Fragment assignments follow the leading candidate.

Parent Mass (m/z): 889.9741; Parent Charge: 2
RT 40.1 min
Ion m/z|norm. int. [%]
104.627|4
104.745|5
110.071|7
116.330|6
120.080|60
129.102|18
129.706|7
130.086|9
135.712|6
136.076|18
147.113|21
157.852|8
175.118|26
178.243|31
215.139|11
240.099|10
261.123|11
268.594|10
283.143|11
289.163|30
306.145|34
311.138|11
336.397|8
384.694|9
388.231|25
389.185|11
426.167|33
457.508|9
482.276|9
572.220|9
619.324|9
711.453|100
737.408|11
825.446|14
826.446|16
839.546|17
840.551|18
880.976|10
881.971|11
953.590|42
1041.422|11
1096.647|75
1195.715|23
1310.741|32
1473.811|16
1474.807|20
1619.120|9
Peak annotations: 711.45 -> y7 | 1096.65 -> y10 | 120.08 -> immonium F | 953.59 -> y9 | 306.15 -> b3 | 426.17 -> FYD internal | 1310.74 -> y12 | 289.16 -> y3 | 175.12 -> y1 | 388.23 -> y4 | 1195.72 -> y11 | 1474.81 -> y13+i | 136.08 -> immonium Y | 839.55 -> y8 | 1473.81 -> y13 | 737.41 -> y13^2 | 283.14 -> FY-CO internal | 311.14 -> FY internal | 880.98 -> prec-H2O^2
What it could be:
1. SAFYDVE(+14.02)NKPLIVGGR [highly likely]
Molecular formula: C81H127N21O24 | Monoisotopic mass: 1777.9363 Da | Error: -1.5 ppm | Share of listed intensity explained: 66% | Bonds covered: 10 of 15 | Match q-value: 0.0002 | Order taken from the database: S1-F3, P10-I12

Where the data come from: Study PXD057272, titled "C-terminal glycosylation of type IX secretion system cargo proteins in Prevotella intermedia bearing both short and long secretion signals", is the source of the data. The sample was obtained from Prevotella intermedia ATCC 25611 = DSM 20706. Conditions of this sample: strain: ATCC 25611; medium: brain-heart infusion and tryptic soy broth with hemin, vitamin K and cysteine; time: 24 h growth. enzyme=trypsin. Data were collected on Orbitrap Fusion Lumos.